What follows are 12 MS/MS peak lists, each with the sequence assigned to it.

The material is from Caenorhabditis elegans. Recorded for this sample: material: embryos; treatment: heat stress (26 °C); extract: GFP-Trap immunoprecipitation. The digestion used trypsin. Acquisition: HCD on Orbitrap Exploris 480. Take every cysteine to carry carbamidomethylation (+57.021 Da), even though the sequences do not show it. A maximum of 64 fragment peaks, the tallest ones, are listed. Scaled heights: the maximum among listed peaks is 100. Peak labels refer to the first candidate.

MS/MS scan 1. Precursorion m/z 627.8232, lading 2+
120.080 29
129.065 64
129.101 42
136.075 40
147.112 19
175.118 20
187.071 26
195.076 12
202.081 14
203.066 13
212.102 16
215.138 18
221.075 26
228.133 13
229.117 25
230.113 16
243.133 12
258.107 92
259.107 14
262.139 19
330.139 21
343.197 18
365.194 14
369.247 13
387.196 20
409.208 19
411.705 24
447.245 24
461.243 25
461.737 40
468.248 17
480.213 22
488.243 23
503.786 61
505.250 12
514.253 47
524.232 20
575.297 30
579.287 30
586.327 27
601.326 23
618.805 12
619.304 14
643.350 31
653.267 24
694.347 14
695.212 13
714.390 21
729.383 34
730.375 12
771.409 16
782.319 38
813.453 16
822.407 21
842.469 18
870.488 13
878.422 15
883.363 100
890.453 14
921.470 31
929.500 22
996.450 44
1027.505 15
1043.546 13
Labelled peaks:
- 175.118: y(1)
- 387.196: y(3)
- 488.243: y(4)
- 601.326: y(5)
- 729.383: y(6)
- 365.194: y(6)²⁺
- 842.469: y(7)
- 929.500: y(8)
- 1043.546: y(9)
- 212.102: b(2)
- 195.076: b(2)-NH3
- 619.304: precursor-NH3²⁺
Leading candidate: NPNSLQLTPDR
Assignment confidence: strong, 90%
Also possible: none
Explained intensity: 14%; Organism: Caenorhabditis elegans; Precursor neutral mass: 1253.632 Da

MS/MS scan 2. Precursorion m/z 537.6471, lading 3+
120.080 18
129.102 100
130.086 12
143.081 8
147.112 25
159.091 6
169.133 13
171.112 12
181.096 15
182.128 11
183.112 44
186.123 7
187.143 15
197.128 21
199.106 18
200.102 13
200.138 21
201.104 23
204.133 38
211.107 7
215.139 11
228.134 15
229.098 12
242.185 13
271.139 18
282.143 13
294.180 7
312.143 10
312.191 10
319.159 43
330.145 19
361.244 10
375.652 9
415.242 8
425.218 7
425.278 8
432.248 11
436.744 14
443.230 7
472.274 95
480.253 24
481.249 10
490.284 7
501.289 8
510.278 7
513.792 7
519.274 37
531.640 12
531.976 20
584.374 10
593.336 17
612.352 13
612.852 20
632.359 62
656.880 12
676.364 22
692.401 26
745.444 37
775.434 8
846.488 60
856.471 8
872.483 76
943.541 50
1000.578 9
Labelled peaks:
- 147.112: y(1)
- 361.244: y(3)
- 490.284: y(4)
- 676.364: y(5)
- 775.434: y(6)
- 872.483: y(7)
- 436.744: y(7)²⁺
- 1000.578: y(8)
- 656.880: y(11)²⁺
- 692.401: y(12)²⁺
- 228.134: b(2)
- 129.102: y(1)-H2O
- 130.086: y(1)-NH3
- 242.185: y(2)-H2O
- 472.274: y(4)-H2O
- 612.352: y(10)-H2O²⁺
- 612.852: y(10)-NH3²⁺
- 211.107: b(2)-NH3
- 282.143: b(3)-NH3
- 480.253: b(5)-H2O
- 593.336: b(6)-H2O
- 200.138: a(2)
- 531.640: precursor-H2O³⁺
- 531.976: precursor-NH3³⁺
- 271.139: internal AAQ
- 159.091: imm. W
Leading candidate: QVAAQLKPVWETLK
Assignment confidence: very strong, 99%
Also possible: none
Explained intensity: 46%; Organism: Caenorhabditis elegans; Precursor neutral mass: 1609.919 Da

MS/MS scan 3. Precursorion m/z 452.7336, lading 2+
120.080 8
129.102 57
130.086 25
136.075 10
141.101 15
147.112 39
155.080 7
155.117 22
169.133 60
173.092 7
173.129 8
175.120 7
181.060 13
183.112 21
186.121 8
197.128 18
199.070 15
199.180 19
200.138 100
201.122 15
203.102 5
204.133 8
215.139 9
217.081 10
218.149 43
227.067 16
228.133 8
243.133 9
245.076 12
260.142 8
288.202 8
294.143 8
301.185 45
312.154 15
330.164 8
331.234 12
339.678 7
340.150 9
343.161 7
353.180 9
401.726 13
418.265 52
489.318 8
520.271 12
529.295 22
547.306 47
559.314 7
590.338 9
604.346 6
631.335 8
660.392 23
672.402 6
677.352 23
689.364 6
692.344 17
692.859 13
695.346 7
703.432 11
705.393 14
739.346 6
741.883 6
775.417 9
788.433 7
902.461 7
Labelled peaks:
- 147.112: y(1)
- 218.149: y(2)
- 331.234: y(3)
- 418.265: y(4)
- 547.306: y(5)
- 660.392: y(6)
- 775.417: y(7)
- 245.076: b(2)
- 129.102: y(1)-H2O
- 130.086: y(1)-NH3
- 200.138: y(2)-H2O
- 201.122: y(2)-NH3
- 529.295: y(5)-H2O
- 227.067: b(2)-H2O
- 340.150: b(3)-H2O
- 217.081: a(2)
- 330.164: a(3)
Leading candidate: EDLESIAK
Assignment confidence: very strong, 99%
Also possible: none
Explained intensity: 47%; Organism: Caenorhabditis elegans; Precursor neutral mass: 903.453 Da

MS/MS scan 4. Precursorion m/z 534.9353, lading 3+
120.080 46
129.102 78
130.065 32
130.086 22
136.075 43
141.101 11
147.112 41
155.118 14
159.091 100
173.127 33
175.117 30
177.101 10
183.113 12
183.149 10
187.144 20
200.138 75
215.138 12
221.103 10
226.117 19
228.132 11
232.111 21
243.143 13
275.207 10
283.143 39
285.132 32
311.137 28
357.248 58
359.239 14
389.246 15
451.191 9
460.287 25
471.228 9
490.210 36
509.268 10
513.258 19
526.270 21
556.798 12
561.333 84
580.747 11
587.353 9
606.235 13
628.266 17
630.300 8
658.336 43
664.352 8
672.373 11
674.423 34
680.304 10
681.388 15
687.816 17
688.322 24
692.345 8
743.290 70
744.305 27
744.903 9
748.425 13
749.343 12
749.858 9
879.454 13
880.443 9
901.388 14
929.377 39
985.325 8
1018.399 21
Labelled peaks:
- 147.112: y(1)
- 275.207: y(2)
- 389.246: y(3)
- 460.287: y(4)
- 561.333: y(5)
- 674.423: y(6)
- 285.132: b(2)
- 628.266: b(5)
- 743.290: b(6)
- 929.377: b(7)
- 129.102: y(1)-H2O
- 130.086: y(1)-NH3
- 120.080: imm. F
- 159.091: imm. W
Leading candidate: HFLDDDWITANKK
Assignment confidence: very strong, 99%
Also possible: none
Explained intensity: 39%; Organism: Caenorhabditis elegans; Precursor neutral mass: 1601.784 Da

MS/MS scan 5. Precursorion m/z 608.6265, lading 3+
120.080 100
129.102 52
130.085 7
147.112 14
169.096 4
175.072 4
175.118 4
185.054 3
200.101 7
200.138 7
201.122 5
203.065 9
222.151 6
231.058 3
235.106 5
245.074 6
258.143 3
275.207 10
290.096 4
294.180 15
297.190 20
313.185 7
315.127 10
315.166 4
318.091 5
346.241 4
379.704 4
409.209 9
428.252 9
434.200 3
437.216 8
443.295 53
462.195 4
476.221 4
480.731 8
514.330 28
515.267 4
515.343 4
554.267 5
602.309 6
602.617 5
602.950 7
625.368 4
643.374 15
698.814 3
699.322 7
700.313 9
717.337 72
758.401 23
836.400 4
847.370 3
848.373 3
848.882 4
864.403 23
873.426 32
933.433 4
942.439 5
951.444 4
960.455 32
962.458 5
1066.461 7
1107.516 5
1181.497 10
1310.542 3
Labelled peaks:
- 147.112: y(1)
- 275.207: y(2)
- 346.241: y(3)
- 443.295: y(4)
- 222.151: y(4)²⁺
- 514.330: y(5)
- 643.374: y(6)
- 758.401: y(7)
- 379.704: y(7)²⁺
- 873.426: y(8)
- 437.216: y(8)²⁺
- 960.455: y(9)
- 480.731: y(9)²⁺
- 1107.516: y(10)
- 554.267: y(10)²⁺
- 698.814: y(13)²⁺
- 848.373: y(16)²⁺
- 200.138: b(2)
- 315.166: b(3)
- 428.252: b(4)
- 258.143: b(5)²⁺
- 602.309: b(6)
- 717.337: b(7)
- 864.403: b(8)
- 951.444: b(9)
- 476.221: b(9)²⁺
- 1066.461: b(10)
- 1181.497: b(11)
- 1310.542: b(12)
- 129.102: y(1)-H2O
- 130.085: y(1)-NH3
- 625.368: y(6)-H2O
- 313.185: y(6)-H2O²⁺
- 942.439: y(9)-H2O
- 699.322: b(7)-H2O
- 700.313: b(7)-NH3
- 847.370: b(8)-NH3
- 933.433: b(9)-H2O
- 602.617: precursor-H2O³⁺
- 602.950: precursor-NH3³⁺
- 169.096: internal AP
- 175.072: internal SS
- 185.054: internal SD-H2O
- 201.122: internal LS
- 203.065: internal SD
- 231.058: internal DD
- 235.106: internal FS
- 245.074: internal DE
- 290.096: internal SSD
- 297.190: internal PAK
- 318.091: internal SDD
- 120.080: imm. F
- 848.882: y(16)²⁺+i
Leading candidate: KADLSSDFSDDEAPAKK
Assignment confidence: very strong, 99%
Also possible: none
Explained intensity: 91%; Organism: Caenorhabditis elegans; Precursor neutral mass: 1822.858 Da

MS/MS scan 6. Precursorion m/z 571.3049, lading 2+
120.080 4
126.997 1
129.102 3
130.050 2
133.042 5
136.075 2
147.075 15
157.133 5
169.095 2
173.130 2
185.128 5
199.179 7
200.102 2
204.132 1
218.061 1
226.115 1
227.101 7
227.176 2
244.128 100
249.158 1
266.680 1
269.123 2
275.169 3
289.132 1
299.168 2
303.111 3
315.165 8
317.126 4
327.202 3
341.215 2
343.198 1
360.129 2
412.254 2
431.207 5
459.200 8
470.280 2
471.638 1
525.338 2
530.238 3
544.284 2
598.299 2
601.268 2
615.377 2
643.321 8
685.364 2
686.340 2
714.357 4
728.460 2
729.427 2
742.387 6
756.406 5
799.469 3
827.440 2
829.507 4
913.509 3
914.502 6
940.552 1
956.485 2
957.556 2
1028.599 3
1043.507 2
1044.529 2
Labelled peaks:
- 147.075: y(1)
- 244.128: y(2)
- 315.165: y(3)
- 303.111: b(3)
- 360.129: b(4)
- 459.200: b(5)
- 643.321: b(7)
- 756.406: b(8)
- 827.440: b(9)
- 130.050: y(1)-NH3
- 227.101: y(2)-NH3
- 431.207: a(5)
- 157.133: internal IA-CO
- 169.095: internal AP
- 185.128: internal IA
- 317.126: internal CGV
- 327.202: internal ALAA
- 341.215: internal GVIA
- 133.042: imm. C(cam)
Leading candidate: AACGVIALAAPQ
Assignment confidence: very strong, 99%
Also possible: none
Explained intensity: 65%; Organism: Caenorhabditis elegans; Precursor neutral mass: 1140.595 Da

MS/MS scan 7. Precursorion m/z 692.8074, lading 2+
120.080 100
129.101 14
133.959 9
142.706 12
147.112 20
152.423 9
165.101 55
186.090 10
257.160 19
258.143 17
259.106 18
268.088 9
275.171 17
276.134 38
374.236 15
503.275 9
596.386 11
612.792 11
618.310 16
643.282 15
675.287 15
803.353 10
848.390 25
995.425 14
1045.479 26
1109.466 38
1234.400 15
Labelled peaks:
- 147.112: y(1)
- 275.171: y(2)
- 374.236: y(3)
- 503.275: y(4)
- 618.310: y(5)
- 848.390: y(7)
- 995.425: y(8)
- 1109.466: y(9)
- 276.134: b(2)
- 129.101: y(1)-H2O
- 257.160: y(2)-H2O
- 258.143: y(2)-NH3
- 259.106: b(2)-NH3
- 120.080: imm. F
Leading candidate: FQNM(ox)TEDEVQK
Assignment confidence: very strong, 99%
Also possible: none
Explained intensity: 63%; Organism: Caenorhabditis elegans; Precursor neutral mass: 1383.600 Da

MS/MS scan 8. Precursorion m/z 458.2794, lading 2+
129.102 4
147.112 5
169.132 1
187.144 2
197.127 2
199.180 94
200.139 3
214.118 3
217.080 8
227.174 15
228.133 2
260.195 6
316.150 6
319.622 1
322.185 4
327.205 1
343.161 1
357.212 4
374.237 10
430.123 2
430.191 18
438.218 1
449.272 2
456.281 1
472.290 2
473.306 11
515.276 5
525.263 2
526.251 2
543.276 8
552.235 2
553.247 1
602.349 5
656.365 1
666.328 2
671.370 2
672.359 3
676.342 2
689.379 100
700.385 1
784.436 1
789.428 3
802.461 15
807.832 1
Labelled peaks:
- 147.112: y(1)
- 260.195: y(2)
- 374.237: y(3)
- 473.306: y(4)
- 602.349: y(5)
- 689.379: y(6)
- 802.461: y(7)
- 227.174: b(2)
- 129.102: y(1)-H2O
- 357.212: y(3)-NH3
- 456.281: y(4)-NH3
- 671.370: y(6)-H2O
- 672.359: y(6)-NH3
- 199.180: a(2)
- 449.272: precursor-H2O²⁺
- 200.139: internal NI-CO
- 214.118: internal VN
- 217.080: internal SE
- 228.133: internal NI
- 316.150: internal SEV
- 343.161: internal EVN
- 430.191: internal SEVN
Leading candidate: LISEVNIK
Assignment confidence: very strong, 99%
Also possible: none
Explained intensity: 87%; Organism: Caenorhabditis elegans; Precursor neutral mass: 914.544 Da

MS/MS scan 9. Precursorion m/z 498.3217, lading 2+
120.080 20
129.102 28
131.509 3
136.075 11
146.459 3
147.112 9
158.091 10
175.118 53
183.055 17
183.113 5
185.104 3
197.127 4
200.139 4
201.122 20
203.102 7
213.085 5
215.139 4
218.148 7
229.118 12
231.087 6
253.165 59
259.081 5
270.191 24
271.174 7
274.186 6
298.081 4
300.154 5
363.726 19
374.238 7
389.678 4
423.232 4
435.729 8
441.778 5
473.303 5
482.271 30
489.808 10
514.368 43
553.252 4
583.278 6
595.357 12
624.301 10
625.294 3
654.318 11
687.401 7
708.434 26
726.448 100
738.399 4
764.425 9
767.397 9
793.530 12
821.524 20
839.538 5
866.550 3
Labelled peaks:
- 175.118: y(1)
- 514.368: y(4)
- 726.448: y(6)
- 363.726: y(6)²⁺
- 441.778: y(7)²⁺
- 270.191: b(2)
- 482.271: b(4)
- 595.357: b(5)
- 708.434: b(6)
- 821.524: b(7)
- 158.091: y(1)-NH3
- 271.174: y(2)-NH3
- 253.165: b(2)-NH3
- 793.530: a(7)
- 489.808: precursor-NH3²⁺
- 201.122: internal DL-CO
- 213.085: internal PD
- 229.118: internal DL
Leading candidate: LRPDLLLR
Assignment confidence: very strong, 99%
Also possible: none
Explained intensity: 65%; Organism: Caenorhabditis elegans; Precursor neutral mass: 994.629 Da

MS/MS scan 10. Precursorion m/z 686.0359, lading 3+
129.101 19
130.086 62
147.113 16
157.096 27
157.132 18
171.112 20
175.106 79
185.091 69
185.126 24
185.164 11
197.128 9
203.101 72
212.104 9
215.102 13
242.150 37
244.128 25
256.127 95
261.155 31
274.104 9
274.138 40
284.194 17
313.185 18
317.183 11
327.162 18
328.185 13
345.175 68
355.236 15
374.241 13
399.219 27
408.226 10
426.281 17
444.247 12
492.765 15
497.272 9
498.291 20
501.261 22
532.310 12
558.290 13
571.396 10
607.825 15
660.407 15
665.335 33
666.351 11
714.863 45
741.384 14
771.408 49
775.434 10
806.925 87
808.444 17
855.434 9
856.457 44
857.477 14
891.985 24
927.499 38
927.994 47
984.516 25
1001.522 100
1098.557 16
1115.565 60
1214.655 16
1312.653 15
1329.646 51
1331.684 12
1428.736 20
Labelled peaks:
- 147.113: y(1)
- 261.155: y(2)
- 374.241: y(3)
- 532.310: y(5)
- 660.407: y(6)
- 775.434: y(7)
- 1001.522: y(9)
- 501.261: y(9)²⁺
- 1115.565: y(10)
- 558.290: y(10)²⁺
- 1214.655: y(11)
- 607.825: y(11)²⁺
- 1329.646: y(12)
- 665.335: y(12)²⁺
- 1428.736: y(13)
- 714.863: y(13)²⁺
- 771.408: y(14)²⁺
- 806.925: y(15)²⁺
- 856.457: y(16)²⁺
- 891.985: y(17)²⁺
- 927.499: y(18)²⁺
- 203.101: b(2)
- 274.138: b(3)
- 345.175: b(4)
- 444.247: b(5)
- 129.101: y(1)-H2O
- 130.086: y(1)-NH3
- 244.128: y(2)-NH3
- 984.516: y(9)-NH3
- 1098.557: y(10)-NH3
- 1312.653: y(12)-NH3
- 185.091: b(2)-H2O
- 256.127: b(3)-H2O
- 327.162: b(4)-H2O
- 497.272: b(6)-H2O
- 175.106: a(2)
- 317.183: a(4)
- 157.132: internal AL-CO
- 171.112: internal AV
- 185.126: internal AL
- 212.104: internal NP
- 215.102: internal VD
- 242.150: internal AAV
- 284.194: internal VAL
- 313.185: internal AAVA
- 328.185: internal LVD
- 927.994: y(18)²⁺+i
Leading candidate: TTAAVALVDVNPEDKSALNK
Assignment confidence: very strong, 99%
Also possible: none
Explained intensity: 86%; Organism: Caenorhabditis elegans; Precursor neutral mass: 2055.086 Da

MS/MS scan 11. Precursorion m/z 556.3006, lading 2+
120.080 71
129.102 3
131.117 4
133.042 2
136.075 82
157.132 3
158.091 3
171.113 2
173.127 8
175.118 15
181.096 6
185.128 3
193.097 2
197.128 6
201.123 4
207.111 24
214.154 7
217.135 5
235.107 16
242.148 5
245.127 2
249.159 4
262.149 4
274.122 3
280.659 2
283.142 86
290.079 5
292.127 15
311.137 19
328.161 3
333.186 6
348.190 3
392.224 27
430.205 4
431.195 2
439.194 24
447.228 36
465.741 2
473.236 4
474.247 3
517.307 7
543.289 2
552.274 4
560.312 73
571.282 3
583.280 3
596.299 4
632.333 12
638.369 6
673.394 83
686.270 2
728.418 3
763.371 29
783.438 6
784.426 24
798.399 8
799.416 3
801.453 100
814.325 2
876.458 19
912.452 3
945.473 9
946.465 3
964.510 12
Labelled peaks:
- 175.118: y(1)
- 262.149: y(2)
- 333.186: y(3)
- 447.228: y(4)
- 560.312: y(5)
- 280.659: y(5)²⁺
- 673.394: y(6)
- 801.453: y(7)
- 964.510: y(8)
- 311.137: b(2)
- 439.194: b(3)
- 552.274: b(4)
- 158.091: y(1)-NH3
- 430.205: y(4)-NH3
- 543.289: y(5)-NH3
- 783.438: y(7)-H2O
- 784.426: y(7)-NH3
- 392.224: y(7)-H2O²⁺
- 474.247: y(8)-NH3²⁺
- 283.142: a(2)
- 214.154: internal QI-CO
- 242.148: internal QI
- 292.127: internal YQ
- 120.080: imm. F
- 136.075: imm. Y
Leading candidate: FYQIINASR
Assignment confidence: very strong, 99%
Also possible: none
Explained intensity: 75%; Organism: Caenorhabditis elegans; Precursor neutral mass: 1110.587 Da

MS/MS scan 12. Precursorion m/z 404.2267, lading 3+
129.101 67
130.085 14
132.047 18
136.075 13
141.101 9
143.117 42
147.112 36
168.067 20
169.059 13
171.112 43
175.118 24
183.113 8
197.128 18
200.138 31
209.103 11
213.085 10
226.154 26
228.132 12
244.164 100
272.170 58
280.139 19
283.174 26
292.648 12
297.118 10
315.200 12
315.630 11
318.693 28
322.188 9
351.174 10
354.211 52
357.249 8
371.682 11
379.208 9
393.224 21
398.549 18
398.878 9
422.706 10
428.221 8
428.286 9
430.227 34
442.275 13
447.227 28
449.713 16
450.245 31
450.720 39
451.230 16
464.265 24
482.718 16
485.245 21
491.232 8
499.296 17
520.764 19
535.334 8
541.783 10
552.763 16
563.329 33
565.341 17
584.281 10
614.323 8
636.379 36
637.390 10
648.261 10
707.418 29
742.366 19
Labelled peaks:
- 175.118: y(1)
- 447.227: y(4)
- 584.281: y(5)
- 292.648: y(5)²⁺
- 742.366: y(7)
- 371.682: y(7)²⁺
- 428.221: y(8)²⁺
- 485.245: y(9)²⁺
- 541.783: y(10)²⁺
- 226.154: b(4)-H2O²⁺
- 398.549: precursor-NH3³⁺
Leading candidate: KLNLGTHANSR
Assignment confidence: strong, 90%
Also possible: none
Explained intensity: 14%; Organism: Caenorhabditis elegans; Precursor neutral mass: 1209.658 Da